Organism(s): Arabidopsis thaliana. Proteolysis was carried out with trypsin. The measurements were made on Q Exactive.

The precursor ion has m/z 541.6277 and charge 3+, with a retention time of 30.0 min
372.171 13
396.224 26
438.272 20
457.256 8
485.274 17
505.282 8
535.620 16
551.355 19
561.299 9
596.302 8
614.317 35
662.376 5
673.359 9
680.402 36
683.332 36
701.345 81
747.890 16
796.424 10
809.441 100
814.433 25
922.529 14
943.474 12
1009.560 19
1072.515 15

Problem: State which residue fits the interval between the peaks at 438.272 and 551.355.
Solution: Between the peaks lies a gap of 113.083, matching leucine or isoleucine (L/I), for which the residue mass is 113.084.

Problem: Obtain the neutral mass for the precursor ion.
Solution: (m/z − 1.00728) × 3 = 1621.861 Da.

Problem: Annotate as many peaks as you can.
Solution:
- y3 +YKK, 438.27
- y4 +L, 551.36
- y5 +E, 680.40
- y6 +E, 809.44
- y7 +I, 922.53
- y8 +S, 1009.56
- y8++, 505.28
- y13++, 747.89
- b5, 485.27
- b6 +E, 614.32
- b7 +S, 701.35
- b8 +I, 814.43
- b9 +E, 943.47
- b10 +E, 1072.52
- b4-H2O, 396.22
- b6-H2O, 596.30
- b7-H2O, 683.33
- b8-H2O, 796.42
- prec-H2O+++, 535.62

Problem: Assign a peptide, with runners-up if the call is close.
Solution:
  KGVEAESIEELYKK, 99%

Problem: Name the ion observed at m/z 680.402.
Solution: m/z 680.402 is y5: the last 5 residues (ELYKK), charge 1+.

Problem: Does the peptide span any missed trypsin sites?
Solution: 2 left uncut: after K1 and K13.

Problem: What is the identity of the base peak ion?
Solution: The peak at m/z 809.441 comes from y6, that is, the last 6 residues (EELYKK), charge 1+.